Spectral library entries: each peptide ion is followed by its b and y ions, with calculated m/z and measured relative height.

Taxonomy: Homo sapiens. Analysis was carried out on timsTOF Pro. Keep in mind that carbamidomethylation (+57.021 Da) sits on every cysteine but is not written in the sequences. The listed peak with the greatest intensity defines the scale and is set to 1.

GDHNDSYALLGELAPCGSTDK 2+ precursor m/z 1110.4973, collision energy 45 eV
507.241  1.00 (y5)
539.184  0.78 (b5)
626.216  0.59 (b6)
764.324  0.45 (y7)
789.280  0.68 (b7)
835.361  0.30 (y8)
860.317  0.75 (b8)
948.445  0.67 (y9)
973.401  0.37 (b9)
1086.485  0.26 (b10)
1134.510  0.67 (y11)
1143.506  0.20 (b11)
1247.594  0.60 (y12)
1272.549  0.91 (b12)
1431.715  0.35 (y14)

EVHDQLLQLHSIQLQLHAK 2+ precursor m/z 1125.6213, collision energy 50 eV
366.177  0.60 (b3)
468.293  0.68 (y4)
481.204  0.40 (b4)
596.352  0.61 (y5)
609.263  0.76 (b5)
722.347  0.92 (b6)
835.431  0.42 (b7)
837.494  0.57 (y7)
950.578  0.13 (y8)
963.489  0.49 (b8)
1037.610  0.22 (y9)
1076.573  1.00 (b9)
1174.669  0.52 (y10)
1213.632  0.50 (b10)
1654.891  0.39 (b14)

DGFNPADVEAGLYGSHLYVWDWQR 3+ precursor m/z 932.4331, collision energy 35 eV
303.178  0.61 (y2)
320.124  0.77 (b3)
434.167  0.66 (b4)
489.257  0.49 (y3)
602.257  0.22 (b6)
604.284  0.61 (y4)
717.284  0.47 (b7)
723.849  0.31 (y11(2+))
790.363  0.28 (y5)
872.402  0.59 (b17(2+))
889.432  0.41 (y6)
890.434  0.33 (y14(2+))
925.952  0.40 (y15(2+))
945.395  0.28 (b9)
990.474  0.37 (y16(2+))
1040.008  0.46 (y17(2+))
1097.521  0.41 (y18(2+))
1165.579  0.32 (y8)
1181.566  1.00 (y20(2+))

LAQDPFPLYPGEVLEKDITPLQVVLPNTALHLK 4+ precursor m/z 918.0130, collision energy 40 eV
313.187  0.28 (b3)
397.256  0.19 (y3)
428.214  0.54 (b4)
447.264  0.30 (y8(2+))
503.806  0.38 (y9(2+))
525.267  0.24 (b5)
553.340  0.52 (y10(2+))
581.377  0.31 (y5)
672.335  0.52 (b6)
682.425  0.29 (y6)
723.446  0.14 (y13(2+))
769.388  0.19 (b7)
771.972  0.23 (y14(2+))
796.468  0.22 (y7)
879.038  0.20 (y16(2+))
882.472  0.51 (b8)
893.520  1.00 (y8)
956.988  0.28 (b17(2+))
1000.599  0.27 (y18(2+))
1006.604  0.14 (y9)
1045.535  0.37 (b9)
1064.054  0.47 (b19(2+))
1105.673  0.27 (y10)
1112.580  0.24 (b20(2+))
1169.122  0.33 (b21(2+))
1204.741  0.32 (y11)
1233.152  0.24 (b22(2+))
1282.686  0.26 (b23(2+))
1312.755  0.30 (y24(2+))
1332.220  0.21 (b24(2+))
1332.800  0.11 (y12)
1427.721  0.24 (b13)
1445.884  0.30 (y13)